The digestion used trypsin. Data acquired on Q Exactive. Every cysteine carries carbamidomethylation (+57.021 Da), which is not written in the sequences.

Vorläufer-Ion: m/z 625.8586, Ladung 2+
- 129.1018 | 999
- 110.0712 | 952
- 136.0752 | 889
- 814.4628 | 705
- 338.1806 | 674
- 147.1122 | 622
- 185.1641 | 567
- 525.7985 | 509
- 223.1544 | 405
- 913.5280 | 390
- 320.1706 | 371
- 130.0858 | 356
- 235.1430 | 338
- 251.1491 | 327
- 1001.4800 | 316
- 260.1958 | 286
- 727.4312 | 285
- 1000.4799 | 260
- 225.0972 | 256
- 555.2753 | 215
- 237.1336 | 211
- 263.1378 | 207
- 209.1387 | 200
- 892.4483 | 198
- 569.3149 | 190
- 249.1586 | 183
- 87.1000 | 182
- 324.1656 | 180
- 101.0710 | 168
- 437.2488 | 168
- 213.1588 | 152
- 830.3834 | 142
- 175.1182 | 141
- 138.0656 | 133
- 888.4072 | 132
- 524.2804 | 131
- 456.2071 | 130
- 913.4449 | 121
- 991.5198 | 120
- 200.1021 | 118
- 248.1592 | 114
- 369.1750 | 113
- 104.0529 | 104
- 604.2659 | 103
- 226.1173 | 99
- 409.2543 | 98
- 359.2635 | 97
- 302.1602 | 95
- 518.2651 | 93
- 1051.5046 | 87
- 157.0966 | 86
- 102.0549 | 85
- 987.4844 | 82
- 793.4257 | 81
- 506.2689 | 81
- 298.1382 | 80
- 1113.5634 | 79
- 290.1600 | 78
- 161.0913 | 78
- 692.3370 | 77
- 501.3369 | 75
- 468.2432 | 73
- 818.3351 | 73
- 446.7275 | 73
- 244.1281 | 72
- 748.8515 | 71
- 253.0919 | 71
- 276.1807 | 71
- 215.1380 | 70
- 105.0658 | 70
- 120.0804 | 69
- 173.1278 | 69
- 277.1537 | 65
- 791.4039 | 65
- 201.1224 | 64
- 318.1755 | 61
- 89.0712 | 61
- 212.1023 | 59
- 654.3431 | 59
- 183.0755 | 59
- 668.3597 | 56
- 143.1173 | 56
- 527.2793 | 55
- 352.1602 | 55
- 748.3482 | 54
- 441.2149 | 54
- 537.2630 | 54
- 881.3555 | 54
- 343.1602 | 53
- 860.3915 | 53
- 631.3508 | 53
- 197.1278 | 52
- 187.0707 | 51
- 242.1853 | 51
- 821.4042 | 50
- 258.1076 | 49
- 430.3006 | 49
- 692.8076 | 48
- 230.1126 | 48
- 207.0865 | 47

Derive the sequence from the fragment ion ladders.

Neutral precursor mass: 1249.703 Da, from m/z 625.8586 at charge 2+.

y fragments, read from the C-terminus, starting with one water and one proton (19.018):
y1 147.1122: +128.0944 = K
y2 260.1958: +113.0836 = L/I
y3 359.2635: +99.0677 = V
y4 430.3006: +71.0371 = A
y5 501.3369: +71.0363 = A
y7 727.4312: +226.0943 = a gap that fits E + P (order open)
y8 814.4628: +87.0316 = S
y9 913.5280: +99.0652 = V
The whole peptide (MH+) lies 337.18 above the last y ion, matching an unresolved gap

In the b series, reading runs from the N-terminus and begins at a proton (1.007):
b2 201.1224: +200.1151 = a gap that fits L/I + S, or T + V (order open)
b3 338.1806: +137.0582 = H
b4 437.2488: +99.0682 = V
b5 524.2804: +87.0316 = S
b? 821.4042: +297.1238 = an unresolved gap
b? 892.4483: +71.0441 = A
b? 991.5198: +99.0715 = V
Going from the last b ion to the whole peptide (MH+ minus water): 241.18 = a gap that fits K + L/I (order open)

These steps get as far as [gap 200.1151]HVS[gap 226.0943]AAVLK, leaving the gaps open. L stands for leucine or isoleucine, which have the same mass.

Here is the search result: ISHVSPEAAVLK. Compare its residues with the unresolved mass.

- IS: calculated 200.116, observed 200.1151
- PE: calculated 226.095, observed 226.0943
Peptide mass: 1249.703 Da (calculated).

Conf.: confident
Marked peaks: 102.0549 [immonium E]; 110.0712 [immonium H]; 129.1018 [y1-H2O+]; 130.0858 [y1-NH3+]; 147.1122 [y1+]; 173.1278 [a2+]; 201.1224 [b2+]; 242.1853 [y2-H2O+]; 260.1958 [y2+]; 298.1382 [int(PEA)]; 320.1706 [b3-H2O+]; 324.1656 [int(SHV)]; 338.1806 [b3+]; 359.2635 [y3+]; 369.1750 [int(PEAA)]; 409.2543 [a4+]; 430.3006 [y4+]; 437.2488 [b4+]; 446.7275 [b9++]; 468.2432 [int(PEAAV)]; 501.3369 [y5+]; 506.2689 [b5-H2O+]; 524.2804 [b5+]; 525.7985 [y10++]; 569.3149 [y11++]; 727.4312 [y7+]; 814.4628 [y8+]; 821.4042 [b8+]; 892.4483 [b9+]; 913.5280 [y9+]; 991.5198 [b10+]